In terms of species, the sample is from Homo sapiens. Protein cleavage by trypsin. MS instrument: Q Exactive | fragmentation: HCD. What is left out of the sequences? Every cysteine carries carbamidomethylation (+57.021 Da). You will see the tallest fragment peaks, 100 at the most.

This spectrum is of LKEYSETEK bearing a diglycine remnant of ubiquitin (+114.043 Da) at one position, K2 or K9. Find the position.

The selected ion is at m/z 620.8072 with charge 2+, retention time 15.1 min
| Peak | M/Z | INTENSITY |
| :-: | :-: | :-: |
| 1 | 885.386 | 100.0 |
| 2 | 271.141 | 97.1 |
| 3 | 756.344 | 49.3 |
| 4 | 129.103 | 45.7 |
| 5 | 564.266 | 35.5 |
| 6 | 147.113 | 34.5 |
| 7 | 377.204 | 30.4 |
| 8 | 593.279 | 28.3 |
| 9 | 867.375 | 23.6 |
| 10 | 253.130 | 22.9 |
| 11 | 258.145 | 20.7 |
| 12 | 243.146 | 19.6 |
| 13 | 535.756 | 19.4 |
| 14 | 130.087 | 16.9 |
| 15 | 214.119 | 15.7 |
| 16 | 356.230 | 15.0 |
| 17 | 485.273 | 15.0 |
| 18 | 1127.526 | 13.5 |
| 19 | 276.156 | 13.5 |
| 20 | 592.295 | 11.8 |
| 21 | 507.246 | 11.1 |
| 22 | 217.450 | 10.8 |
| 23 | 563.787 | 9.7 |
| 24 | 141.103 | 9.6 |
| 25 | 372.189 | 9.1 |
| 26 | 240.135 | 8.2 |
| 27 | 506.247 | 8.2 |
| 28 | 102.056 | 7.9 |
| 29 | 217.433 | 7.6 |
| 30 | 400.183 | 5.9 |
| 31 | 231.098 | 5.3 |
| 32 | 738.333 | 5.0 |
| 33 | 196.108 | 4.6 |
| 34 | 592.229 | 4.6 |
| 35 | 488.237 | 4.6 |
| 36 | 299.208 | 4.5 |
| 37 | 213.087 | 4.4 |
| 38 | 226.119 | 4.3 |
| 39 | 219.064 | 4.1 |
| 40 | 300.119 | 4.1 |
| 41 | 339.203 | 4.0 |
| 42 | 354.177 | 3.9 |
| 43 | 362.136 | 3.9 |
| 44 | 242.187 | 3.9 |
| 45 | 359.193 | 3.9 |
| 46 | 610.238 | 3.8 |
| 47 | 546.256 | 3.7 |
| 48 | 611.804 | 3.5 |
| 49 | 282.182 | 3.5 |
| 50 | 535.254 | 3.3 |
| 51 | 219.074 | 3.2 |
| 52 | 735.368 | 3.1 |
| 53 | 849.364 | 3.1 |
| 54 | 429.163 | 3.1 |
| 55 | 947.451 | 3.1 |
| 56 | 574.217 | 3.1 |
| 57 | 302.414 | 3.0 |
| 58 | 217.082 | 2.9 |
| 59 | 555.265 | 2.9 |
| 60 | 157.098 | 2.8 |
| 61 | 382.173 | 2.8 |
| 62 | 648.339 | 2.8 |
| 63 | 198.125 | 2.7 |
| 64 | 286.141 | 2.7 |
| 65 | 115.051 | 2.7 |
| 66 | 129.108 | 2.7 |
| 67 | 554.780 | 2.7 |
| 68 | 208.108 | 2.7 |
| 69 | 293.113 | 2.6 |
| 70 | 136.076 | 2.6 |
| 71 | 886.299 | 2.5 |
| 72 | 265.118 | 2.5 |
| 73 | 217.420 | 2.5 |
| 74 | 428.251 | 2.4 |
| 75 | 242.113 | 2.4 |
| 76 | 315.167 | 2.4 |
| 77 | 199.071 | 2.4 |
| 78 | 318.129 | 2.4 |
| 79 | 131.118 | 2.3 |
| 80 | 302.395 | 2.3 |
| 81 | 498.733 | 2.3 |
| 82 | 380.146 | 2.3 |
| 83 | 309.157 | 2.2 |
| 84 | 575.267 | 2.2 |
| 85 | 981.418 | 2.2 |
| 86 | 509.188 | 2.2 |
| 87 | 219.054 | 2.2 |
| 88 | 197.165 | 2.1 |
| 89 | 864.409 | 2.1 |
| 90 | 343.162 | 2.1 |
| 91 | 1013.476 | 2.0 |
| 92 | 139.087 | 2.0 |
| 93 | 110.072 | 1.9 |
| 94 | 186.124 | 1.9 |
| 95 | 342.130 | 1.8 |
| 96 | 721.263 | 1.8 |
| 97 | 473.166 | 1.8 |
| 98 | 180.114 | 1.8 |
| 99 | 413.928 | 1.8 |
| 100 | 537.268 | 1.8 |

The observation of y1+ at 147.113, y6+ at 756.344 and y7+ at 885.386 is consistent with K2 and inconsistent with K9. Site = K2; peptide = LK[GG]EYSETEK.

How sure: very high
Peak assignments:
102.06: Imm-E
129.10: y1-H2O+
130.09: y1-NH3+
136.08: Imm-Y
147.11: y1+
199.07: internal SE-H2O
213.09: internal ET-H2O
217.08: internal SE
231.10: internal ET
258.15: y2-H2O+
265.12: internal EY-CO
276.16: y2+
293.11: internal EY
300.12: internal SET-H2O
318.13: internal SET
339.20: b2-NH3+
354.18: internal K[GG]E-H2O
356.23: b2+
359.19: y3-H2O+
362.14: internal EYS-H2O
372.19: internal K[GG]E
377.20: y3+
380.15: internal EYS
485.27: b3+
488.24: y4-H2O+
506.25: y4+
509.19: internal EYSE
535.25: internal K[GG]EY
555.27: y8-H2O++
564.27: y8++
575.27: y5-H2O+
593.28: y5+
611.80: p-H2O++
648.34: b4+
735.37: b5+
738.33: y6-H2O+
756.34: y6+
864.41: b6+
867.38: y7-H2O+
885.39: y7+
947.45: b7-H2O+
1127.53: y8+